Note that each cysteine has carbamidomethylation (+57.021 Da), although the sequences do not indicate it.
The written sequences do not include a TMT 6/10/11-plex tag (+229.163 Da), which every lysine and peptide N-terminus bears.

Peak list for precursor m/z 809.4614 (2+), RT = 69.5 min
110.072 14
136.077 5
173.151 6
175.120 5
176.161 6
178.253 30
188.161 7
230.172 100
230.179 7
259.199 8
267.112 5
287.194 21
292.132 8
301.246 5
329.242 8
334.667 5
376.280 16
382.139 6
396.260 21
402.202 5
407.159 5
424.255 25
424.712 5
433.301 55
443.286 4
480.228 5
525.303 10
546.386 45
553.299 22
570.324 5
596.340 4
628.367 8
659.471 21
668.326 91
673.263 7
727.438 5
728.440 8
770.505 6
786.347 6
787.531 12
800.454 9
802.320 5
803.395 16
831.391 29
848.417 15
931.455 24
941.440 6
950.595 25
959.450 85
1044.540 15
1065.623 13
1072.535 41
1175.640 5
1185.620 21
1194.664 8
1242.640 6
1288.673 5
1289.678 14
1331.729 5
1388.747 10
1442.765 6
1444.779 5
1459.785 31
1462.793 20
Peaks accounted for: 376.280 [y1] | 433.301 [y2] | 546.386 [y3] | 659.471 [y4] | 787.531 [y5] | 950.595 [y6] | 1065.623 [y7] | 1194.664 [y8] | 1331.729 [y9] | 287.194 [b1] | 424.255 [b2] | 553.299 [b3] | 668.326 [b4] | 831.391 [b5] | 959.450 [b6] | 480.228 [b6^2] | 1072.535 [b7] | 1185.620 [b8] | 1242.640 [b9] | 770.505 [y5-17] | 941.440 [b6-18] | 259.199 [a1] | 396.260 [a2] | 525.303 [a3] | 803.395 [a5] | 931.455 [a6] | 1044.540 [a7] | 800.454 [precursor-18^2] | 267.112 [HE internal] | 292.132 [YQ internal] | 382.139 [HED internal] | 407.159 [DYQ internal] | 110.072 [imm H] | 136.077 [imm Y] | 230.172 [tag ion]
Sequence: GHEDYQIIGK, probability 0.99
Molecular formula: C67[13C]8H118N16[15N]2O21
Calculated monoisotopic mass: 1616.8928 Da
Intensity explained: 76%
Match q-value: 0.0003

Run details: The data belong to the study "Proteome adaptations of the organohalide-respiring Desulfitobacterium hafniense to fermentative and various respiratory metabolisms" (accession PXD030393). Species: Desulfitobacterium hafniense DCB-2. Conditions of this sample: strain: DCB-2; material: cells; extract: OFF-Gel peptide fraction; fraction: 05. Proteins were proteolysed with trypsin. The spectra come from Orbitrap Fusion Lumos, and fragmentation was by HCD.